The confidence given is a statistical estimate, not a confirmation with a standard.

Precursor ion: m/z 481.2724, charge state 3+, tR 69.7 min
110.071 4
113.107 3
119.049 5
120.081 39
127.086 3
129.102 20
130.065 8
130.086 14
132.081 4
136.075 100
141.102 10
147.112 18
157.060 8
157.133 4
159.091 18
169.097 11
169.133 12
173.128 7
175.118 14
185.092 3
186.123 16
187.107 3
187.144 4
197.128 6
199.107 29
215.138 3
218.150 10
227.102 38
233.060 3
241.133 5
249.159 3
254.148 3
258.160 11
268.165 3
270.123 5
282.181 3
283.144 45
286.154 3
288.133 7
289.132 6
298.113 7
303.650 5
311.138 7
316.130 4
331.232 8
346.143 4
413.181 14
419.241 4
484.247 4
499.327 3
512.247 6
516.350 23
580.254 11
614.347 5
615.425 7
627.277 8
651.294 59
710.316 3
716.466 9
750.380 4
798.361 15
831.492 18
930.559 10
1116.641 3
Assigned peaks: 129.102 is y1-H2O, 130.086 is y1-NH3, 147.112 is y1, 159.091 is immonium W, 169.133 is a2, 197.128 is b2, 218.150 is y2, 331.232 is y3, 413.181 is PEW internal, 499.327 is y4-NH3, 512.247 is b4, 516.350 is y4, 615.425 is y5, 627.277 is PEWVD internal, 716.466 is y6, 831.492 is y7, 930.559 is y8, 1116.641 is y9
ID: VPEWVDTVK(+57.02)LAK
Match confidence: 0.90
Lower-ranked matches: nothing close
PTMs: carbamidomethylation on K9
Chemical formula: C67H108N16O19
Calculated monoisotopic mass: 1440.7977 Da
Intensity explained: 28%
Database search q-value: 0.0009
Protein's organism: Homo sapiens
Precursor neutral mass: 1440.795 Da
Order not shown by the fragments: V1-P2

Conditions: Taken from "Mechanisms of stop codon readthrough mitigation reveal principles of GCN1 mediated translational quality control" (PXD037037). Organisms in this study: Caenorhabditis elegans and Homo sapiens. enzyme=trypsin. Fragmentation was carried out by HCD, with Q Exactive HF as the instrument.